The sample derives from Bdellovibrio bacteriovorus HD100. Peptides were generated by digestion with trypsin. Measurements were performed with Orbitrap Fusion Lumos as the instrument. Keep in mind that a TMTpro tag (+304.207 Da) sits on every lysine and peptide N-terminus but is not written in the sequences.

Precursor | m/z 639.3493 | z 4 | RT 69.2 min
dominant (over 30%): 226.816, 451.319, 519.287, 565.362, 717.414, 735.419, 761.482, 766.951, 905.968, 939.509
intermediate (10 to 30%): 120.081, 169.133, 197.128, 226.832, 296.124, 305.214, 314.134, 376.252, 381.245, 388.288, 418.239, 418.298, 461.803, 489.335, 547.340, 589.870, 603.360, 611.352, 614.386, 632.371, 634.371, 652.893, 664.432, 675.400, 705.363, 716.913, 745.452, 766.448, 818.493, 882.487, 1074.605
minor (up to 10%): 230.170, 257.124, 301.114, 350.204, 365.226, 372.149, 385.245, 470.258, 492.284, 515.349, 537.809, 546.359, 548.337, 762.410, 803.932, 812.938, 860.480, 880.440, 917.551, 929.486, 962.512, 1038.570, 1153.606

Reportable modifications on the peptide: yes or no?
No reportable modification.

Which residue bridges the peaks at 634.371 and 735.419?
For a gap of 101.048, the match is threonine (T), with residue mass 101.048.

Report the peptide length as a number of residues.
19 residues.

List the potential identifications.
LESTFGVDANAAPSEPVNK [very high]

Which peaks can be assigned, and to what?
imm F (120.08) | internal PV-CO (169.13) | internal PV (197.13) | internal ANA (257.12) | internal PSE-H2O (296.12) | internal DAN (301.11) | cleaved tag (305.21) | internal PSE (314.13) | internal DANA (372.15) | y4++ (381.25) | b1+ (418.30) | y1+ (451.32) | y7++ (537.81) | b2+ (547.34) | y2-NH3+ (548.34) | y2+ (565.36) | b3+ (634.37) | y3+ (664.43) | b4-H2O+ (717.41) | b4+ (735.42) | y4+ (761.48) | b5+ (882.49) | b6+ (939.51) | b7+ (1038.57) | y7+ (1074.61) | b8+ (1153.61)

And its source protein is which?
Alkyl hydroperoxide reductase, subunit F (ahpF, Q6MK91), residues 195 to 213.